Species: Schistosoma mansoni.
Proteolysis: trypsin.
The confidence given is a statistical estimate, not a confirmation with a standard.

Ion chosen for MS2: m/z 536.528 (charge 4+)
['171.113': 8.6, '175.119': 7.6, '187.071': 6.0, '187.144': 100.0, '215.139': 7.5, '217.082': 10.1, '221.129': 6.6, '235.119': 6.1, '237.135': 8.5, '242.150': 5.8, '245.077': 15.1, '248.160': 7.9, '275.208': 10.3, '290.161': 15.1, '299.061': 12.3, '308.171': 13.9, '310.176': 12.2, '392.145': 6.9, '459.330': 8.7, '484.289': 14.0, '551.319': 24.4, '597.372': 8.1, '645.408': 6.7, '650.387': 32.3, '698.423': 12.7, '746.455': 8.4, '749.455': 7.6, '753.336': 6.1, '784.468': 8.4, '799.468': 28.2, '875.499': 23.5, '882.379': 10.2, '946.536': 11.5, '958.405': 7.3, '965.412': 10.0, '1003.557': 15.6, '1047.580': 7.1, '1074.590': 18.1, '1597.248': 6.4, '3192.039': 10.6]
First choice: TIGIHPTC(cam)SETFTTLHVTK
Posterior probability: 0.99
Mods: carbamidomethylation on C8
Elemental formula: C94H151N25O30S
Share of listed intensity explained: 39%
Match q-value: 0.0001
What each peak is:
['171.113': 8.6 = n/a, '175.119': 7.6 = n/a, '187.071': 6.0 = n/a, '187.144': 100.0 = a2, '215.139': 7.5 = b2, '217.082': 10.1 = n/a, '221.129': 6.6 = n/a, '235.119': 6.1 = n/a, '237.135': 8.5 = n/a, '242.150': 5.8 = n/a, '245.077': 15.1 = n/a, '248.160': 7.9 = y2, '275.208': 10.3 = n/a, '290.161': 15.1 = n/a, '299.061': 12.3 = n/a, '308.171': 13.9 = int. GIH, '310.176': 12.2 = n/a, '392.145': 6.9 = n/a, '459.330': 8.7 = n/a, '484.289': 14.0 = y4, '551.319': 24.4 = n/a, '597.372': 8.1 = y5, '645.408': 6.7 = n/a, '650.387': 32.3 = n/a, '698.423': 12.7 = y6, '746.455': 8.4 = n/a, '749.455': 7.6 = n/a, '753.336': 6.1 = n/a, '784.468': 8.4 = n/a, '799.468': 28.2 = y7, '875.499': 23.5 = n/a, '882.379': 10.2 = n/a, '946.536': 11.5 = y8, '958.405': 7.3 = n/a, '965.412': 10.0 = n/a, '1003.557': 15.6 = n/a, '1047.580': 7.1 = y9, '1074.590': 18.1 = n/a, '1597.248': 6.4 = n/a, '3192.039': 10.6 = n/a]